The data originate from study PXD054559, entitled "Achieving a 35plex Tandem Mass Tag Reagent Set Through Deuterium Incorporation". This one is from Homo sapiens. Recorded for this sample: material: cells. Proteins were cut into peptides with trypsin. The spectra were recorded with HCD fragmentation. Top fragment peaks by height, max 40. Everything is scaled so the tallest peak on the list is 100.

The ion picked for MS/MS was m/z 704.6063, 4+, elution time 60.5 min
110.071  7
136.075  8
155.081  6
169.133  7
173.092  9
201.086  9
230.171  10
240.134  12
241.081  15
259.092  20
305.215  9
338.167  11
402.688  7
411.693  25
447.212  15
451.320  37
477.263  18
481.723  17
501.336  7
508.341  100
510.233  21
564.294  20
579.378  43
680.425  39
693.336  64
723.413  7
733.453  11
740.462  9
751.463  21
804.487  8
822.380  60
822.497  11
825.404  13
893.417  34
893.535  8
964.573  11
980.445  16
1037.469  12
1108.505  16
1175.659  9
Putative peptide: [TMTpro]-GDSEEASGAEEEVGTVAAAATAGK[TMTpro]
P(correct): 99%
Modified residues: a TMTpro tag on the N-terminus and a TMTpro tag on K24; Elemental formula: C104[13C]14H193N27[15N]4O47; Theoretical neutral mass: 2814.4016 Da; Mass error: -2.0 ppm; Bond coverage: 16 of 23; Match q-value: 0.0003; Protein: Sal-like protein 2 (SALL2, Q9Y467); Protein positions: 800-823
Assignments:
451.320 y1 +K[TMTpro]
508.341 y2 +G
579.378 y3 +A
680.425 y4 +T
751.463 y5 +A
822.497 y6 +A
893.535 y7 +A
964.573 y8 +A
477.263 b2 +[TMTpro]-GD
564.294 b3 +S
693.336 b4 +E
822.380 b5 +E
893.417 b6 +A
980.445 b7 +S
1037.469 b8 +G
1108.505 b9 +A
733.453 y5-H2O
804.487 y6-H2O
155.081 internal AT-H2O
173.092 internal AT
201.086 internal EA
241.081 internal EE-H2O
259.092 internal EE
305.215 whole tag